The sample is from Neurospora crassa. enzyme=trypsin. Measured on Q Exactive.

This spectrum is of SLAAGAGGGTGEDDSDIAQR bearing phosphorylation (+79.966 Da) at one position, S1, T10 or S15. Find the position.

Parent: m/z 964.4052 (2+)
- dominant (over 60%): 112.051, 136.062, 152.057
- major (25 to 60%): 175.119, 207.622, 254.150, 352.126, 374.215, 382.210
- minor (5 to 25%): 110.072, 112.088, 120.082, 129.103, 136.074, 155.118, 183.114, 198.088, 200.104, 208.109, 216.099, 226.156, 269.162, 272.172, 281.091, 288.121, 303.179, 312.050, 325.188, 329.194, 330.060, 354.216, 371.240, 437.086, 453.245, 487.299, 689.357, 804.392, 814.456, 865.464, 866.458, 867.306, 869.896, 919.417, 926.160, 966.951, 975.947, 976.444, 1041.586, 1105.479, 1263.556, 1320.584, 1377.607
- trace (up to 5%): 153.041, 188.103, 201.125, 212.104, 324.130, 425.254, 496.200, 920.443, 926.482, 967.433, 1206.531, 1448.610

The modification resides on S1; written in full, S(+79.97)LAAGAGGGTGEDDSDIAQR. On the basis of b2 at 281.091, b3 at 352.126 and y14 at 1377.607, the site that fits is S1, not T10. Localization to S1 is in line with b3 at 352.126, y6 at 689.357 and y7 at 804.392; localization to S15 is not.

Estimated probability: 0.99
Annotated peaks:
imm R-NH3	112.09
y1	175.12
b2-H3PO4	183.11
internal GGT-H2O	198.09
internal AAG	200.10
internal GGT	216.10
b3-H3PO4	254.15
b2	281.09
internal TGE	288.12
y2	303.18
a3	324.13
b4-H3PO4	325.19
b3	352.13
y3	374.22
b5-H3PO4	382.21
b6-H3PO4	453.25
y4	487.30
y6	689.36
y7	804.39
y8	919.42
y10	1105.48
y11	1206.53
y12	1263.56
y13	1320.58
y14	1377.61
y15	1448.61